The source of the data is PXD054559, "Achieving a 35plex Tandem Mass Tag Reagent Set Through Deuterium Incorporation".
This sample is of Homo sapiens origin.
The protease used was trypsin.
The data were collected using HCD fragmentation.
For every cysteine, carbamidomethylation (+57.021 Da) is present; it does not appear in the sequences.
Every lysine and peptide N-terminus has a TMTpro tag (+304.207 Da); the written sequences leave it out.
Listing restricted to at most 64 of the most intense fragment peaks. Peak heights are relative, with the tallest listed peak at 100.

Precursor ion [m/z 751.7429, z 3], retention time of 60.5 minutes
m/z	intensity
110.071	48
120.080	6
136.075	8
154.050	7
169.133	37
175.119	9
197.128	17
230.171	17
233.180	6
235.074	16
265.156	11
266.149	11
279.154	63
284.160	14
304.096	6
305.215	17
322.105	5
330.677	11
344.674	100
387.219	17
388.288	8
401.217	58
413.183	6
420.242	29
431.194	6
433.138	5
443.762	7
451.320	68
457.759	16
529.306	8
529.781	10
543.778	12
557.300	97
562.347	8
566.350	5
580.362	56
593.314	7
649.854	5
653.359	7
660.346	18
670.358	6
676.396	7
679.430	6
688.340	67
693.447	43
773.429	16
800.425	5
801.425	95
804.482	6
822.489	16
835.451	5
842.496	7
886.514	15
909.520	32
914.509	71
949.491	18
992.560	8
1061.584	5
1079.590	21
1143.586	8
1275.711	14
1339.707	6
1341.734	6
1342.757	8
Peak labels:
  344.674 b3 2+
  557.300 b2
  801.425 b4
  914.509 b5
  451.320 y1
  688.340 b3
  279.154 b2 2+
  401.217 b4 2+
  580.362 y2
  110.071 Imm-H
  693.447 y3
  169.133 int PV-CO
  909.520 y5
  420.242 b1
  1079.590 y7-CH4SO
  660.346 a3
  197.128 int PV
  305.215 intact tag
  235.074 int SM[Oxidation]
  822.489 y4
  457.759 b5 2+
  773.429 a4
  886.514 a5
  1275.711 y9-CH4SO
  284.160 int PVS
  266.149 int PVS-H2O
  562.347 y2-H2O
  992.560 y6-CH4SO
  1143.586 y7
  529.306 a2
  304.096 int SM[Oxidation]S-H2O
  431.194 int PVSM[Oxidation]
  804.482 y4-H2O
  670.358 y9 2+
  1339.707 y9
  322.105 int SM[Oxidation]S
Candidate sequences: {"DHMLIPVSM[Oxidation]SELEK": "99%"}
Modified residues: oxidation on M9
Elemental formula: C86[13C]14H167N19[15N]4O30S2
Share of listed intensity explained: 83%
Cleavages seen: 11 of 13
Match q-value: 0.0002
Protein's organism: Homo sapiens
Measured neutral mass: 2252.207 Da
Residues whose order the peaks leave open: P6-V7, S8-M9